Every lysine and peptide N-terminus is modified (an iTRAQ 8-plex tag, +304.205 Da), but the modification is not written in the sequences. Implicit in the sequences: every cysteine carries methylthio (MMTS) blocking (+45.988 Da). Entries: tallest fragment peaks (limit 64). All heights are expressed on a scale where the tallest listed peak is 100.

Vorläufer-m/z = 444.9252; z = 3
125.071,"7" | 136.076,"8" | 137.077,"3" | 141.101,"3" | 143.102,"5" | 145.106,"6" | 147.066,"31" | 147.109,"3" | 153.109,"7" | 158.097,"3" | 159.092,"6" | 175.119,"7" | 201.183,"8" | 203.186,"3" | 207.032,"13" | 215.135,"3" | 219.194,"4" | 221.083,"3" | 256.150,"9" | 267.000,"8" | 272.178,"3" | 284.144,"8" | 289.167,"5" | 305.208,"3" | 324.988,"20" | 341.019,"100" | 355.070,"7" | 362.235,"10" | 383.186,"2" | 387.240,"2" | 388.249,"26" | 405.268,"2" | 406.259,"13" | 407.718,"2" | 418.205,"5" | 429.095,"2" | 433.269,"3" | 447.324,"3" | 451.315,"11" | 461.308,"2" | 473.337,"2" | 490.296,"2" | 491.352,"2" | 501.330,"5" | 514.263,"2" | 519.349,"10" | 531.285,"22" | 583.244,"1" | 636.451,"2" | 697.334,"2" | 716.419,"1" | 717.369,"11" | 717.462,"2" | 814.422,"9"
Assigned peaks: 159.09 [imm(W)], 175.12 [y1], 289.17 [y2], 406.26 [b1], 407.72 [y6(2+)], 418.21 [y3], 491.35 [a2], 501.33 [b2-H2O], 514.26 [y4-NH3], 519.35 [b2], 531.29 [y4], 717.37 [y5], 814.42 [y6]
Peptide call: TIPWLENR - 99%
Modifications: only the fixed ones
Monoisotopic mass: 1331.7504 Da
Bonds covered: 7 of 7
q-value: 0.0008
Order taken from the database: none

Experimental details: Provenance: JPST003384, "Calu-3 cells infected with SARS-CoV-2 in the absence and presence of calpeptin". The specimen is from Homo sapiens. Recorded for this sample: strain: Calu-3; material: cells. Enzyme used for proteolysis: trypsin. Spectrometer: TripleTOF 5600.